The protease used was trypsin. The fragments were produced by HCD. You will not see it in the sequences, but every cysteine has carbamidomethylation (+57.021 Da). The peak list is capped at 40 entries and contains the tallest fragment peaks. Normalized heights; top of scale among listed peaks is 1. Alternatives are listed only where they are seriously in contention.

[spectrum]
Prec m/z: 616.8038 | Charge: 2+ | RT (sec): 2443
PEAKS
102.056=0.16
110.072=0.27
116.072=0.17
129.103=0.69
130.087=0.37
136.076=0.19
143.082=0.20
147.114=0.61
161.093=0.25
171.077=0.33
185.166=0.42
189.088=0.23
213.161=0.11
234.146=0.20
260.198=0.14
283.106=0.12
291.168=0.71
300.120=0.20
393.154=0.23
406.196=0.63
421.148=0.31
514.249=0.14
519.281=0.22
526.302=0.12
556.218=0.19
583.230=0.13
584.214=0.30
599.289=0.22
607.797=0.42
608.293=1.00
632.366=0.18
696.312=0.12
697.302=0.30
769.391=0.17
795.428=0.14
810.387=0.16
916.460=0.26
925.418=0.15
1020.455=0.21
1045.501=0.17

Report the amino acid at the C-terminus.
K = lysine.

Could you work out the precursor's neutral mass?
Applying (m/z − 1.00728) × 2 yields 1231.593 Da.

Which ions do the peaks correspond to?
147.114 = y1, 234.146 = y2, 291.168 = y3, 406.196 = y4, 519.281 = y5, 632.366 = y6, 795.428 = y7, 129.103 = y1-H2O, 130.087 = y1-NH3, 283.106 = b3-H2O, 421.148 = b4-NH3, 583.230 = b5-H2O, 584.214 = b5-NH3, 696.312 = b6-H2O, 697.302 = b6-NH3, 810.387 = b7-NH3, 925.418 = b8-NH3, 607.797 = p-H2O++, 608.293 = p-NH3++, 110.072 = immonium H, 136.076 = immonium Y

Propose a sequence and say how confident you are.
QGDHYILN(deam)GSK (very high)